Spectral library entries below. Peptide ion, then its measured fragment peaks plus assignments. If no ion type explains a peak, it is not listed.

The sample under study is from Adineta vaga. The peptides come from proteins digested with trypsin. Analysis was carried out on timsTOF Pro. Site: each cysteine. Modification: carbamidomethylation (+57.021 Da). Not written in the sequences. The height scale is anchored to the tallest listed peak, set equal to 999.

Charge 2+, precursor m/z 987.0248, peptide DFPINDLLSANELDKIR
360.161 | 15 [b_3+]
416.298 | 21 [y_3+]
440.215 | 40 [int PIND]
473.237 | 14 [b_4+]
531.325 | 10 [y_4+]
553.299 | 29 [int PINDL]
644.416 | 18 [y_5+]
666.384 | 26 [int PINDLL]
702.314 | 29 [b_6+]
750.904 | 32 [y_13++]
787.401 | 16 [a_7+]
815.393 | 33 [b_7+]
887.497 | 27 [y_7+]
958.532 | 59 [y_8+]
1045.565 | 113 [y_9+]
1158.650 | 62 [y_10+]
1271.723 | 21 [y_11+]
1500.786 | 27 [y_13+]
1613.888 | 16 [y_14+]
1692.919 | 51 [y_15-H2O+]
1710.942 | 396 [y_15+]
1858.010 | 110 [y_16+]
1973.036 | 999 [precursor+]
Confidence: 99%